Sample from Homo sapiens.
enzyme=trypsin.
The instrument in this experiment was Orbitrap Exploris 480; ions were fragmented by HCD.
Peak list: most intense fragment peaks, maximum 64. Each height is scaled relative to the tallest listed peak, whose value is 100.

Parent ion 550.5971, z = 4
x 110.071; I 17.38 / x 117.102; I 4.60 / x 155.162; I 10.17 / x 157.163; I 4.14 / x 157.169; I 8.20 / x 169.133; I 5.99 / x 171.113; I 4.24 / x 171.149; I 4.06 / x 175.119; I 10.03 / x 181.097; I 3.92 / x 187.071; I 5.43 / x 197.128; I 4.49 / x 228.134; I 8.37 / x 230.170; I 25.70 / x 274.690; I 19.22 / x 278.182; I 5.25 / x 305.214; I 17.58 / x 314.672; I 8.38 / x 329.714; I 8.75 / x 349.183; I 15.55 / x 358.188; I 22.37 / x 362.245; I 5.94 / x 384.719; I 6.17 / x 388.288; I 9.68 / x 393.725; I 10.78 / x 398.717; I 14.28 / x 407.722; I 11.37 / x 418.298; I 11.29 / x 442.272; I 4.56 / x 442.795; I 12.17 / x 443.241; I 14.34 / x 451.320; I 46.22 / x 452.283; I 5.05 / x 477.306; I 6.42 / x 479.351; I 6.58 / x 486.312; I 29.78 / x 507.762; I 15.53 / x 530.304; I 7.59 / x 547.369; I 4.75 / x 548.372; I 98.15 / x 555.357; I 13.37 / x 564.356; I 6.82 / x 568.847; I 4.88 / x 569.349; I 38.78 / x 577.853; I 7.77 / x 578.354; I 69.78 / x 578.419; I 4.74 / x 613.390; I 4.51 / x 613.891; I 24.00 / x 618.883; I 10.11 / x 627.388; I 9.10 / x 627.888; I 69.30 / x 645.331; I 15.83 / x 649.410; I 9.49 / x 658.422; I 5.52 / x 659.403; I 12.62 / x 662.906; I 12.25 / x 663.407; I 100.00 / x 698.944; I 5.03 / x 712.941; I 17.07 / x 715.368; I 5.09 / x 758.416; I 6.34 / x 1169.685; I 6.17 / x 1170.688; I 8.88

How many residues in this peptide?
Length: 12 residues.

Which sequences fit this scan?
(tmtpro)-FK(tmtpro)SPSVAVVQPK(tmtpro) [0.99]

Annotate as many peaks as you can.
int(VA) 171.113, int(VQ) 228.134, y2(2+) 274.690, tag ion 305.214, b2(2+) 442.795, y1 451.320, b1 452.283, b3-18(2+) 477.306, b3(2+) 486.312, y2 548.372, b5-18(2+) 569.349, b5(2+) 578.354, b6-18(2+) 618.883, b6(2+) 627.888, y3-18 658.422, y3-17 659.403, b7(2+) 663.407, b8(2+) 712.941

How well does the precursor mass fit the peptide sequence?
The calculated m/z equals 550.5975; accordingly, the error equals -0.7 ppm.